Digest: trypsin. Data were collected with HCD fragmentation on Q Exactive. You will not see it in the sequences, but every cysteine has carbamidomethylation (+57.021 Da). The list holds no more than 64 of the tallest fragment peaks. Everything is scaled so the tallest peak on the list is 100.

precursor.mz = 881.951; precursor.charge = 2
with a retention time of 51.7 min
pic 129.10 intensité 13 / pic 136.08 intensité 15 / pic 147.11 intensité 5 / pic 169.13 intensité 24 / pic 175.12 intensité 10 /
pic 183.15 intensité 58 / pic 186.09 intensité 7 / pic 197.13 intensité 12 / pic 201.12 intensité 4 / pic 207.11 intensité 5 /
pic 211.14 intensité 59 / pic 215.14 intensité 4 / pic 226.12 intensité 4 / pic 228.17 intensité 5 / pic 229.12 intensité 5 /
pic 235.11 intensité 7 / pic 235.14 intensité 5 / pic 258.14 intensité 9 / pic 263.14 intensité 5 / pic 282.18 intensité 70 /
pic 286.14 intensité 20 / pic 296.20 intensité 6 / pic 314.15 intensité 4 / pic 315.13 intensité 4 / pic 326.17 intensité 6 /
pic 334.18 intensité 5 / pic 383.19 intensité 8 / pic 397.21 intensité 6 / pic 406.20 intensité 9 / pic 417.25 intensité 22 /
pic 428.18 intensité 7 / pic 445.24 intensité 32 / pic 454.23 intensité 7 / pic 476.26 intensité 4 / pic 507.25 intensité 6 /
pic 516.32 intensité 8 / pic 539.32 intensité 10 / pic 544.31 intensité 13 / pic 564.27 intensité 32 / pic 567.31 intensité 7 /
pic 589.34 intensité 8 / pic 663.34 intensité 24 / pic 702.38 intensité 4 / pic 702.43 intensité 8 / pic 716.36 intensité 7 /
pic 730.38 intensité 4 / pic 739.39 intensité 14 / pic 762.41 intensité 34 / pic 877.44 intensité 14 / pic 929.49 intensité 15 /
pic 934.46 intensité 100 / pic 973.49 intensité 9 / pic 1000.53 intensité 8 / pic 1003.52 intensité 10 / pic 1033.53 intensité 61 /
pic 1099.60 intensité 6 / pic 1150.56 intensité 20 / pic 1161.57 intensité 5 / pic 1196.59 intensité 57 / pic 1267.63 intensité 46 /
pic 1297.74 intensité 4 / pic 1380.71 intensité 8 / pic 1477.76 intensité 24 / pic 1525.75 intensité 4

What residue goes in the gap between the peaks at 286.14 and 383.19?
The residue matching the gap of 97.05 is proline (P), residue mass 97.05.

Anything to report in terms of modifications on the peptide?
None to report.

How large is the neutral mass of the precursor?
Evaluating 2 × (m/z − 1.00728) gives 1761.887 Da.

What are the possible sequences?
DGIPLAYVGDVVGTGSSR
Probability correct: 99%

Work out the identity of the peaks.
y10 (934.46); int PLA (282.18); y11 (1033.53); int IP (211.14); int IP-CO (183.15); y12 (1196.59); y13 (1267.63); y8 (762.41); int PLAY (445.24); y6 (564.27); y7 (663.34); y15 (1477.76); b3 (286.14); immonium Y (136.08); y9 (877.44); y15 2+ (739.39); int PLAYV (544.31); y1 (175.12); a6 (539.32); y4 (406.20); a3 (258.14); b4 (383.19); y14 (1380.71); int AY (235.11); b6 (567.31); y5 (507.25); int AYV (334.18); int YV-CO (235.14); int YV (263.14); int AY-CO (207.11); b7 (730.38); a7 (702.38)
Likely interfering peptide: HGPLALIDADM[Oxidation]PVVVVAPTNDLLEK (3+), giving y1 (147.11); b5 (476.26); b6 (589.34); b7 (702.43); y8 (929.49); y9 (1000.53); b10 (1003.52); y10 (1099.60); b11 (1150.56); y12 (1297.74)